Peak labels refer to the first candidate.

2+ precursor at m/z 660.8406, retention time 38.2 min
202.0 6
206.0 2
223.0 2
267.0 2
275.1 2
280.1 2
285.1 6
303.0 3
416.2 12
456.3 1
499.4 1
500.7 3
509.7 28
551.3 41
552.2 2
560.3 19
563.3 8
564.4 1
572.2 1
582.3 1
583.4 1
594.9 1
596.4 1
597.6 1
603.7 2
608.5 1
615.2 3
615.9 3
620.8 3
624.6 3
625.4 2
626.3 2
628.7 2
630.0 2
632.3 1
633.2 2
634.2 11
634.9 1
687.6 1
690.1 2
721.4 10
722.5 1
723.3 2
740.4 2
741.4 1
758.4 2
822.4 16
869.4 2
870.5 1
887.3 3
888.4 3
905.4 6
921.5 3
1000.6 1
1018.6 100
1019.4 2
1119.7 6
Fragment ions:
416.2  y4
563.3  y5 +F
634.2  y6 +A
721.4  y7 +S
822.4  y8 +T
921.5  y9 +V
1018.6  y10 +P
509.7  y10^2
1119.7  y11 +T
560.3  y11^2
202.0  b2 +NS
303.0  b3 +T
905.4  b9
500.7  y10-18^2
551.3  y11-18^2
285.1  b3-18
740.4  b8-18
887.3  b9-18
888.4  b9-17
564.4  y5 M+1
722.5  y7 M+1
1019.4  y10 M+1
Interpretation: NSTPVTSAFPTAK
Confidence: very high
Could also be: none close
Formula: C58H93N15O20
Calculated mass: 1319.6721 Da
Mass error: -4.1 ppm
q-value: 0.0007
Measured neutral mass: 1319.667 Da

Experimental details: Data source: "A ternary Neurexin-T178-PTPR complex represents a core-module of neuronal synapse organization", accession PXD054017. Species in the dataset: Mus musculus and Rattus norvegicus. The sample: material: brain membrane fraction; genotype: HA-NLGN1 knock-in; treatment: affinity purification with anti-HA-NLGN1; method: Orbitrap Elite, CID top10. Proteins were proteolysed with trypsin. Frag. method: CID. The fragment scans are low resolution (about ±0.5 m/z).